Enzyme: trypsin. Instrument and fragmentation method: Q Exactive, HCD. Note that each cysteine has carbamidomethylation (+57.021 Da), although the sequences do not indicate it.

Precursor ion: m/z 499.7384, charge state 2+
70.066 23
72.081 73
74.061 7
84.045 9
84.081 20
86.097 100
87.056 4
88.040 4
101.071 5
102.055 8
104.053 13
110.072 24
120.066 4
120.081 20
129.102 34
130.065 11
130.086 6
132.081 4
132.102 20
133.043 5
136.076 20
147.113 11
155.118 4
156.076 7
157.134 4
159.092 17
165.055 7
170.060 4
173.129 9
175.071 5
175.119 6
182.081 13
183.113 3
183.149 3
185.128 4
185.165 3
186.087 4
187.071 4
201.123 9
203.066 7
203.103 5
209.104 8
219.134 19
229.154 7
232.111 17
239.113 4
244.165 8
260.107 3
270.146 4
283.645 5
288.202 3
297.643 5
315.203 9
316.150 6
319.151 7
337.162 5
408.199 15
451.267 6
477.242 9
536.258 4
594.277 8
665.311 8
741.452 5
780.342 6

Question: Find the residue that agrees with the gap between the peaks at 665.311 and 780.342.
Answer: Difference 115.031, in line with aspartate (D) (residue mass 115.027).

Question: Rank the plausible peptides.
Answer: HAQAWADSL
Confidence in the match: 0.99
Next best: n/a

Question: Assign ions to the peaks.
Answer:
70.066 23 unknown
72.081 73 unknown
74.061 7 unknown
84.045 9 imm Q-NH3
84.081 20 unknown
86.097 100 imm L/I
87.056 4 unknown
88.040 4 imm D
101.071 5 imm Q
102.055 8 unknown
104.053 13 unknown
110.072 24 imm H
120.066 4 unknown
120.081 20 unknown
129.102 34 unknown
130.065 11 unknown
130.086 6 unknown
132.081 4 unknown
132.102 20 y1
133.043 5 unknown
136.076 20 unknown
147.113 11 unknown
155.118 4 unknown
156.076 7 unknown
157.134 4 unknown
159.092 17 imm W
165.055 7 unknown
170.060 4 unknown
173.129 9 unknown
175.071 5 unknown
175.119 6 unknown
182.081 13 unknown
183.113 3 unknown
183.149 3 unknown
185.128 4 unknown
185.165 3 unknown
186.087 4 unknown
187.071 4 unknown
201.123 9 y2-H2O
203.066 7 unknown
203.103 5 unknown
209.104 8 b2
219.134 19 y2
229.154 7 unknown
232.111 17 unknown
239.113 4 unknown
244.165 8 unknown
260.107 3 unknown
270.146 4 unknown
283.645 5 unknown
288.202 3 unknown
297.643 5 b5²⁺
315.203 9 unknown
316.150 6 y3-H2O
319.151 7 b3-H2O
337.162 5 b3
408.199 15 b4
451.267 6 unknown
477.242 9 unknown
536.258 4 unknown
594.277 8 b5
665.311 8 b6
741.452 5 unknown
780.342 6 b7

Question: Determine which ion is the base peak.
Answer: At m/z 86.097: imm L/I, corresponding to the immonium ion of leucine or isoleucine.

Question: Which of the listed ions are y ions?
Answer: y1 and y2.

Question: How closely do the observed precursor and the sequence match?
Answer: theoretical_mz=499.7381; error=+0.5 ppm.